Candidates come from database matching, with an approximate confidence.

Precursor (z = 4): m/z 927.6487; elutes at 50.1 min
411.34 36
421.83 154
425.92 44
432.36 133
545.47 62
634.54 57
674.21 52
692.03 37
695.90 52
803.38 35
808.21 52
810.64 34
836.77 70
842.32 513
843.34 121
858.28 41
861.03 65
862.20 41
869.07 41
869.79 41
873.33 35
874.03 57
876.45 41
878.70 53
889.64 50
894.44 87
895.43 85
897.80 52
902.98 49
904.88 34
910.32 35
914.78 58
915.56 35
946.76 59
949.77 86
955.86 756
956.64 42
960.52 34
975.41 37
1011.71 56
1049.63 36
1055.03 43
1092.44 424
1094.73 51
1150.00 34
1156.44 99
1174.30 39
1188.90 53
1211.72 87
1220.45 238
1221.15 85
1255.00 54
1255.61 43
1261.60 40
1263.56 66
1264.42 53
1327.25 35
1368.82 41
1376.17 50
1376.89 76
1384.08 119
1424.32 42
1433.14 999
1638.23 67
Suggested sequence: EIFQYTHQTLES(+79.97)DS(+79.97)EDEVQSPQIPAELPC(+57.02)R with an M+1 precursor (weak) or EIFQYTHQTLES(+79.97)DSEDEVQS(+79.97)PQIPAELPC(+57.02)R with an M+1 precursor (very weak) or EIFQYTHQTLESDS(+79.97)EDEVQS(+79.97)PQIPAELPC(+57.02)R with an M+1 precursor (very weak)
Annotated peaks (first sequence): 432.36 -> y_3, 545.47 -> y_4, 842.32 -> y_7, 421.83 -> y_7++, 955.86 -> y_8, 634.54 -> y_11++, 1156.44 -> b_18++, 1220.45 -> b_19++, 1376.89 -> b_22++, 1211.72 -> b_19-H2O++, 1263.56 -> b_21-H3PO4++, 1384.08 -> b_23-H3PO4++, 843.34 -> y_7 iso1

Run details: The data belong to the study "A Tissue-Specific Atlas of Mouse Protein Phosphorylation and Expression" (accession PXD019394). The material is from Mus musculus. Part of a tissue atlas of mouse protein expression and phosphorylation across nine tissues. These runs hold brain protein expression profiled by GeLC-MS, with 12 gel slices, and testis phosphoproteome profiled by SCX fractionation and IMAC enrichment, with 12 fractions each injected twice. Recorded for this sample: run type: fraction series; material: testis; extract: phosphopeptides, SCX-IMAC enrichment; fraction: 4. Enzyme used for proteolysis: trypsin. Tandem mass spectra were obtained on LTQ Orbitrap by means of CID fragmentation. Expect fragment mass errors of up to 0.5 m/z.